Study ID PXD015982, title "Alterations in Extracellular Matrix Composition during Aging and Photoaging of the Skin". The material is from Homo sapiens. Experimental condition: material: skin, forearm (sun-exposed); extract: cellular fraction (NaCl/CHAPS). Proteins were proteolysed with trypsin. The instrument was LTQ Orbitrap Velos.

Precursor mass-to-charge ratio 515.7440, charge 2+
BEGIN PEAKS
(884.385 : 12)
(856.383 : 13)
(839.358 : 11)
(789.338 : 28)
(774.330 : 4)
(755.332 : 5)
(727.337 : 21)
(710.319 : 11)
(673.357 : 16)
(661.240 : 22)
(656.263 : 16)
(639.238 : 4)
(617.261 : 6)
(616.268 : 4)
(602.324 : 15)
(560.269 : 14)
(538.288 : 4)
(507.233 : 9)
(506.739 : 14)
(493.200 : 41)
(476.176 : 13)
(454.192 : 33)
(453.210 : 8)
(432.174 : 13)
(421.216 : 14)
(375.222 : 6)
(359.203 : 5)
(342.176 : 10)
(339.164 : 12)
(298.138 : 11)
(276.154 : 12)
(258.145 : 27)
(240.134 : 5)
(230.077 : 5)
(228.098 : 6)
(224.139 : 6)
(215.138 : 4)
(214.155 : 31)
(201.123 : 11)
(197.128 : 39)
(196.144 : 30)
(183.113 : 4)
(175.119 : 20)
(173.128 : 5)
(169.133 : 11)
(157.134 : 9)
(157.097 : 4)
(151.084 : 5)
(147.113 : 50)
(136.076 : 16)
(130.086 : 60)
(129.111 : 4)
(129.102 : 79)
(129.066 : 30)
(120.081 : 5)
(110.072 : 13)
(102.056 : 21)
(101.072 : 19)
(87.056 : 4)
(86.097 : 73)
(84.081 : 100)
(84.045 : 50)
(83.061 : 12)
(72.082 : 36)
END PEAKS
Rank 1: QINDYVEK, carrying a sodium ion in place of a proton (+21.982 Da) at an undetermined site
Estimated probability: 0.90
Source protein: Alpha-1-antitrypsin (SERPINA1, P01009)
Species: Homo sapiens
Peak assignments: 72.08 [imm V] | 84.05 [imm E-H2O] | 84.08 [imm K-NH3] | 86.10 [imm L/I] | 87.06 [imm N] | 101.07 [a1] | 102.06 [imm E] | 129.10 [y1-H2O] | 130.09 [y1-NH3] | 136.08 [imm Y] | 147.11 [y1] | 214.16 [a2] | 224.14 [b2-H2O] | 258.15 [y2-H2O] | 276.15 [y2] | 339.16 [b3-NH3] | 375.22 [y3] | 476.18 [b4-NH3] | 493.20 [b4] | 506.74 [parent-H2O++] | 507.23 [parent-NH3++] | 538.29 [y4] | 639.24 [b5-NH3] | 656.26 [b5] | 727.34 [a6] | 755.33 [b6] | 789.34 [y6] | 856.38 [a7] | 884.39 [b7]